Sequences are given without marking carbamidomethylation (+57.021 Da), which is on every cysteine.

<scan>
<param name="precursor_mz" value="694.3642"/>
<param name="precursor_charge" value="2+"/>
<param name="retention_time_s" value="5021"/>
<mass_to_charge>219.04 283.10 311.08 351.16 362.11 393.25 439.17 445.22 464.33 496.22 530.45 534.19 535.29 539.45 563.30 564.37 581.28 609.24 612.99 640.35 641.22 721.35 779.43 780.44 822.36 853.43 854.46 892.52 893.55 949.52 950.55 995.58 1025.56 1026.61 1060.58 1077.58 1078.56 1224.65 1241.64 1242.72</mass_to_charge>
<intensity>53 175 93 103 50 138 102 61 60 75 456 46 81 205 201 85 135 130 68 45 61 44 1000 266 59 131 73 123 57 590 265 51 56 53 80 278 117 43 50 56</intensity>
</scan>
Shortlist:
1) YFQGISEGIFVK [99%]
Modifications: none
Calculated mass: 1386.7184 Da
Error: -3.2 ppm
Matched intensity: 82%
Source protein: RAP domain-containing protein (mhp067, Q601Y4)
Precursor neutral mass: 1386.714 Da
Residues whose order the peaks leave open: S6-E7, G8-I9, F10-V11
Fragment ions:
y(7)+	779.43
y(9)+	949.52
y(10)-H2O++	530.45
y(10)+	1077.58
y(7)+ iso1	780.44
y(9)+ iso1	950.55
y(10)++	539.45
y(5)+	563.30
a(2)+	283.10
y(3)+	393.25
a(5)+	581.28
b(5)+	609.24
y(8)+	892.52
y(10)+ iso1	1078.56
b(3)+	439.17
b(2)+	311.08
y(5)+ iso1	564.37
y(10)-NH3+	1060.58
b(4)+	496.22
y(11)++	612.99
y(8)+ iso1	893.55
b(9)+	995.58
b(11)+	1241.64

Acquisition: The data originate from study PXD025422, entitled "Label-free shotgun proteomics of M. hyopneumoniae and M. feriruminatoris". The study covers Mesomycoplasma hyopneumoniae 232 and Mycoplasma feriruminatoris. Whole-proteome label-free shotgun comparison of a slow-growing mycoplasma (M. hyopneumoniae) and a fast-growing one (M. feriruminatoris) to study proteome features linked to growth rate. Cells of each species were grown in their own medium, lysed with urea or SDS buffer, with two biological replicates per condition and species. Sample conditions: strain: 232; material: cells; medium: Hayflick medium without glucose with 0.5% sodium pyruvate; time: 48 h growth. The digesting enzyme was trypsin. Peptides were fragmented with CID and the spectra were recorded on LTQ Orbitrap Velos. Fragment masses are of low resolution, good to about 0.5 m/z.